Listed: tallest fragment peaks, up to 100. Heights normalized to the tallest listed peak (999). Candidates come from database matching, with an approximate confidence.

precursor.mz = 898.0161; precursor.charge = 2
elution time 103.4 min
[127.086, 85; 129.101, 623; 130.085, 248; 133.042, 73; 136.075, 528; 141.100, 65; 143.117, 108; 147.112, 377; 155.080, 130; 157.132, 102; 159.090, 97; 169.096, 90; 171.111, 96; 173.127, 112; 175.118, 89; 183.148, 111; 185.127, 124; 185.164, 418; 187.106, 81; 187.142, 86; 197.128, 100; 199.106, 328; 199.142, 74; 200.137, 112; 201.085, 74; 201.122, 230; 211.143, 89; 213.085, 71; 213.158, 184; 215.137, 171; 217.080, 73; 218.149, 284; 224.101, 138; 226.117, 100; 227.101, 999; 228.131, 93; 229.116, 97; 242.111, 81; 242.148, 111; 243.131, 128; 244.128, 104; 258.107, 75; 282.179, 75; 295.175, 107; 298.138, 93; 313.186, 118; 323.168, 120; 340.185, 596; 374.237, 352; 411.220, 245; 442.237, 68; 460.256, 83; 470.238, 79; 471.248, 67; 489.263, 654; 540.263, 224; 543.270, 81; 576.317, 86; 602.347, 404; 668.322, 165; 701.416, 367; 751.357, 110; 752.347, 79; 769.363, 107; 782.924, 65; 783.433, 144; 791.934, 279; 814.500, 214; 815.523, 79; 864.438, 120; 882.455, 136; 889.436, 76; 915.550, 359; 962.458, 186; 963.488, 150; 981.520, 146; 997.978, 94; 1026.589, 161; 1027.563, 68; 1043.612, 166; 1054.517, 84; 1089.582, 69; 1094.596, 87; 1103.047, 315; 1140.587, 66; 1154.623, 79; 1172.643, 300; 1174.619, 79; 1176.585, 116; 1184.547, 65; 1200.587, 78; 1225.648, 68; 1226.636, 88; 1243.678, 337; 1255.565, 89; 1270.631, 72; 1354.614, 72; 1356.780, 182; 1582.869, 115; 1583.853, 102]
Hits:
#1 LVPELAEQTIVLN(deam)GVAK [firm]
Formula: C81H139N19O26; Bonds covered: 13 of 16; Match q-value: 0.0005; Precursor neutral mass: 1794.018 Da; Order taken from the database: L1-V2, P3-E4, G14-V15
Peaks accounted for:
489.263  y5
129.101  y1-H2O
340.185  int. PEL
185.164  a2
602.347  y6
147.112  y1
701.416  y7
915.550  y9
374.237  y4
1243.678  y12
1172.643  y11
218.149  y2
791.934  y15++
130.085  y1-NH3
411.220  int. PELA
201.122  y2-NH3
540.263  int. PELAE
814.500  y8
213.158  b2
1356.780  y13
1043.612  y10
668.322  int. PELAEQ
981.520  b9
1582.869  y15
200.137  y2-H2O
228.131  int. GVA
1094.596  b10
1154.623  y11-H2O
782.924  y15-H2O++

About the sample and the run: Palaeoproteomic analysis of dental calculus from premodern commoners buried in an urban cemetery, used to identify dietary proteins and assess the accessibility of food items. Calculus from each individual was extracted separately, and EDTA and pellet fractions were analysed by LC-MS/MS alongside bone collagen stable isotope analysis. Recorded for this sample: organism: Homo sapiens; material: dental calculus (archaeological). Peptides were produced with trypsin as the protease. Fragmentation by HCD; spectra measured on Q Exactive Plus.